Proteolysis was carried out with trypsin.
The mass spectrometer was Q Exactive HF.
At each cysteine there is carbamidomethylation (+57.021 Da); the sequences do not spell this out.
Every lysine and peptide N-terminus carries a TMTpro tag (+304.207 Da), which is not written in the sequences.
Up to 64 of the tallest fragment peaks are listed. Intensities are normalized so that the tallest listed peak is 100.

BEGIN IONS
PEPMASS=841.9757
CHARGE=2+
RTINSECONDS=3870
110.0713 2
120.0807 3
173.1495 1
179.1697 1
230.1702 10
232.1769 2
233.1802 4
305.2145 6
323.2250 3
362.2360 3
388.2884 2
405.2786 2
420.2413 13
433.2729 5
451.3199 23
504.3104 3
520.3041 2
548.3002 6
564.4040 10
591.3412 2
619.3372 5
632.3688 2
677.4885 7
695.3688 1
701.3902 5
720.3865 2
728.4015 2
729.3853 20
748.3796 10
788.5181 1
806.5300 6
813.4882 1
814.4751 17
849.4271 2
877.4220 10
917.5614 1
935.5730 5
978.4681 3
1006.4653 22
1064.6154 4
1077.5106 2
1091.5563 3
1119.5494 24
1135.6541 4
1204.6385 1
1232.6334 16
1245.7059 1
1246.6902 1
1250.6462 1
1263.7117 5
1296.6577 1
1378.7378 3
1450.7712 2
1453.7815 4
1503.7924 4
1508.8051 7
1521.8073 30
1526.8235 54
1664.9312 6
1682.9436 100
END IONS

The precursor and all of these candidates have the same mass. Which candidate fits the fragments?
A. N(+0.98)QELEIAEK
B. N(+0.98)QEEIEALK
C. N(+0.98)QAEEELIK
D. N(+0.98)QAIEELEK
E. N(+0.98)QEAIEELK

Answer: C
b and y ions that find a matching peak: 7 for A, 9 for B, 16 for C, 9 for D and 11 for E.

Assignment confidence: very strong
What each peak is:
1682.94,p
1119.55,b7
451.32,y1
1006.47,b6
1232.63,b8
420.24,b1
564.40,y2
748.38,b4
877.42,b5
677.49,y3
548.30,b2
305.21,cleaved tag
806.53,y4
619.34,b3
935.57,y5
1263.71,y8
1064.62,y6
1135.65,y7
978.47,a6
1091.56,a7
849.43,a5
591.34,a3
720.39,a4
520.30,a2
1246.69,y8-NH3
1204.64,a8
788.52,y4-H2O
1245.71,y8-H2O
917.56,y5-H2O